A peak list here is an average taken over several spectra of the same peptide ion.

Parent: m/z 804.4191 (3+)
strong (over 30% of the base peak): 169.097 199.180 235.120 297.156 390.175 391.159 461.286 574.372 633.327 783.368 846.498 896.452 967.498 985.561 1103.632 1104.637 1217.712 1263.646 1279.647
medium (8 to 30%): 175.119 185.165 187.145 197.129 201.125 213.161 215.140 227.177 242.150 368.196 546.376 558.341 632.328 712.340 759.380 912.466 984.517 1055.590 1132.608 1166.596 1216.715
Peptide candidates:
#1 LLPHIPADQFP[Oxidation]AQALAC[Carbamidomethyl]ELYK, more likely than not, 70%
#2 LLPHIP[Oxidation]ADQFPAQALAC[Carbamidomethyl]ELYK, less likely, 30%
The fragments leave the site open.
Annotation (top candidate): 199.180 a2, 227.177 b2, 391.159 DQF internal, 461.286 b4, 546.376 a5, 574.372 b5, 712.340 y5, 783.368 y6, 896.452 y7, 967.498 y8, 985.561 b9, 1104.637 a10, 1132.608 b10, 1166.596 y10, 1279.647 y11

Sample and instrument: Species: Escherichia coli. Frag. method: HCD.